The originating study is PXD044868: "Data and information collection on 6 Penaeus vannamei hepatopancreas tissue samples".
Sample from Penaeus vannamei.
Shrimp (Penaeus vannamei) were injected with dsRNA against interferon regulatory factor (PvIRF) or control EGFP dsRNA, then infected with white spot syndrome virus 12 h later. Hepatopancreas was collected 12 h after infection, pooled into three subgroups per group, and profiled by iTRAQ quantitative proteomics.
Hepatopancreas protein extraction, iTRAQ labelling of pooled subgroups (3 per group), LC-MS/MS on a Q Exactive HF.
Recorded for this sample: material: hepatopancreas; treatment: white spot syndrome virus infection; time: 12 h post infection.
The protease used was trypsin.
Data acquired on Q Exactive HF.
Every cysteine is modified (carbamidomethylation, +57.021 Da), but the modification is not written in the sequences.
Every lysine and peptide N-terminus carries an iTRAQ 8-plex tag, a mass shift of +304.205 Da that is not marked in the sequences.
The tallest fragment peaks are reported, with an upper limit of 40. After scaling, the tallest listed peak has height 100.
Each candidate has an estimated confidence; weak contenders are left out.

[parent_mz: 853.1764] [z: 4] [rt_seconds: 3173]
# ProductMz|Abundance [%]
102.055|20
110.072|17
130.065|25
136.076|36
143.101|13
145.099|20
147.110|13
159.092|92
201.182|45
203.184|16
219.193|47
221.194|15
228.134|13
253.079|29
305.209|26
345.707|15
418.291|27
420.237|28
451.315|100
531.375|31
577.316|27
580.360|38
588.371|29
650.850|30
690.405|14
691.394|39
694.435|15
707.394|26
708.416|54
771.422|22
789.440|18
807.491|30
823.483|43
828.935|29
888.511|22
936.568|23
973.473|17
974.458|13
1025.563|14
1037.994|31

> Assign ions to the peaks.
451.315 is y(1) +K, 580.360 is y(2) +E, 708.416 is y(3) +Q, 807.491 is y(4) +V, 420.237 is b(1) +D, 789.440 is b(4) +QLQ, 888.511 is b(5) +V, 1025.563 is b(6) +H, 577.316 is b(7)^2+ +Q, 650.850 is b(8)^2+ +F, 707.394 is b(9)^2+ +L, 771.422 is b(10)^2+ +Q, 828.935 is b(11)^2+ +D, 973.473 is b(13)^2+ +CE, 1037.994 is b(14)^2+ +E, 690.405 is y(3)-H2O, 691.394 is y(3)-NH3, 345.707 is y(3)-H2O^2+, 228.134 is internal QV, 102.055 is E immonium, 110.072 is H immonium, 159.092 is W immonium

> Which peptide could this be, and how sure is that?
DQLQVHQFLQDCEELNDWVQEK
Chance of being right: 99%

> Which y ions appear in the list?
y1, y2, y3 and y4.

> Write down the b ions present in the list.
b1, b4, b5, b6, b7, b8, b9, b10, b11, b13 and b14.

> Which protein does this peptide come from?
Spectrin beta chain (C7M84_024728, A0A423U089), residues 1272 to 1293.

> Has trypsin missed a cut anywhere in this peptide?
No missed sites.